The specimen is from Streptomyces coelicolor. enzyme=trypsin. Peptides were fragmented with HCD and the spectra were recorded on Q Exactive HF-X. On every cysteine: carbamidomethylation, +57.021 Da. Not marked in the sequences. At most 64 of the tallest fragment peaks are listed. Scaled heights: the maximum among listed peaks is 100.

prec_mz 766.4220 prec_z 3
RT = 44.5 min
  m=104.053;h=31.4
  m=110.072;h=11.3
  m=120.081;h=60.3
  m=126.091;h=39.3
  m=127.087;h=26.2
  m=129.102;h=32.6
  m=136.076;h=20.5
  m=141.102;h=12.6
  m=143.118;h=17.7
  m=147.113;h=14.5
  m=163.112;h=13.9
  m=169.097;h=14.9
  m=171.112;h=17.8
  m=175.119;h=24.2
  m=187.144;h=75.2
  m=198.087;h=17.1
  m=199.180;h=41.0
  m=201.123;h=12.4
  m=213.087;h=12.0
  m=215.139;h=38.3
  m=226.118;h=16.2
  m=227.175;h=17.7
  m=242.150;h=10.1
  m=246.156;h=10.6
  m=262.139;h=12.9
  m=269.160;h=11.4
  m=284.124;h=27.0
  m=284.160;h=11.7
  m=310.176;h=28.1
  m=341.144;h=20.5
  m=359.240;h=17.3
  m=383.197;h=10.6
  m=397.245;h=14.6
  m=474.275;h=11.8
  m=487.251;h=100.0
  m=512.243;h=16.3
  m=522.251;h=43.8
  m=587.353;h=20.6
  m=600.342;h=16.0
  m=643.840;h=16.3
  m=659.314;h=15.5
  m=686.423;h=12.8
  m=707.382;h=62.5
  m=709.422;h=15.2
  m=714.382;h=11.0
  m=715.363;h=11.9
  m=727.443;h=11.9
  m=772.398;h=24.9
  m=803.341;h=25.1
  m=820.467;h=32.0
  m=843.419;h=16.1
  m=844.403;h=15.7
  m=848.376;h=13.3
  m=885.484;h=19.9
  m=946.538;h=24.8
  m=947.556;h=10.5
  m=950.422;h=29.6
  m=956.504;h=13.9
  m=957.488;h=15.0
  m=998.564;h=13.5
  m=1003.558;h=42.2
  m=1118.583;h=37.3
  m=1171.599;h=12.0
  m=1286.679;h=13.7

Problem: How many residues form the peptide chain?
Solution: 22 residues long.

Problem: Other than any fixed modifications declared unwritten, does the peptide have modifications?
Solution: Yes, record acetylation on K4.

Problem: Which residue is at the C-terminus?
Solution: Residue: arginine (R).

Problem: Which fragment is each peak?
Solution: 175.119 (y1); 246.156 (y2); 359.240 (y3); 587.353 (y5); 686.423 (y6); 946.538 (y8); 1003.558 (y9); 1118.583 (y10); 1286.679 (y12); 643.840 (y12^2); 215.139 (b2); 727.443 (b7); 1171.599 (y11-H2O); 709.422 (b7-H2O); 187.144 (a2); 242.150 (int AIG); 284.124 (int PAD); 341.144 (int PADG); 126.091 (immonium K(ac)-NH3); 136.076 (immonium Y); 143.118 (immonium K(ac))

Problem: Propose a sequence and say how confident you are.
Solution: TIAK[+42.0106]SLAIGNPADGPYVLDIAR, 99%

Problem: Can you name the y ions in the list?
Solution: y1, y2, y3, y5, y6, y8, y9, y10 and y12.

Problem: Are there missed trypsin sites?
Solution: It has none.